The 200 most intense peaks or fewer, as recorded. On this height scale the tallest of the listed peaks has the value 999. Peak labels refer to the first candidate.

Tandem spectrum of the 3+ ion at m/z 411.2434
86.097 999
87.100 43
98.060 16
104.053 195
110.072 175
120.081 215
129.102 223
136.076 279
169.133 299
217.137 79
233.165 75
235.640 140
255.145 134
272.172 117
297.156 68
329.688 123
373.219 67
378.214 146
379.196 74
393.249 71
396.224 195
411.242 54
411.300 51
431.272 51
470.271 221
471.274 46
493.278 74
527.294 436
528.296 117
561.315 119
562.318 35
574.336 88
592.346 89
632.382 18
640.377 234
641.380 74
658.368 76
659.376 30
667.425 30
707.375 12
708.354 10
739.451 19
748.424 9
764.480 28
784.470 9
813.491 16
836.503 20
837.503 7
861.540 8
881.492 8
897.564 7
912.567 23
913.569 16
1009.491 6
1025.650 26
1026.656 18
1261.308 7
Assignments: 86.097 = immonium L/I, 87.100 = immonium L/I M+1, 235.640 = y4(2+), 255.145 = y2-17, 272.172 = y2, 297.156 = b3, 373.219 = y3, 378.214 = b4-18, 379.196 = b4-17, 393.249 = int. PVPV, 396.224 = b4, 411.242 = prec(3+), 470.271 = y4, 471.274 = y4 M+1, 493.278 = b5, 527.294 = y5, 528.296 = y5 M+1, 574.336 = b6-18, 592.346 = b6, 640.377 = y6, 641.380 = y6 M+1, 739.451 = y7, 836.503 = y8, 837.503 = y8 M+1
Possible identities:
  QAPVPVLGPTPR (confidence 99%)
Mods: none; Chemical formula: C56H94N16O15; Calculated mass: 1230.7085 Da; Error: -0.1 ppm; Matched intensity: 61%; Cleavages seen: 8 of 11; From protein: Phosphatidylinositol 3,4,5-trisphosphate 5-phosphatase 1 (Inpp5d, Q9ES52); Position in protein: 1076-1087; Organism: Mus musculus; Measured neutral mass: 1230.708 Da; Residues the ladder does not order: Q1-P3, P11-R12

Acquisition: The sample material stems from Mus musculus. Experimental condition: material: nuclear extract; extract: GFP-trap immunoprecipitate. The proteins were cleaved with trypsin. How were the spectra acquired? On Q Exactive HF-X, using HCD.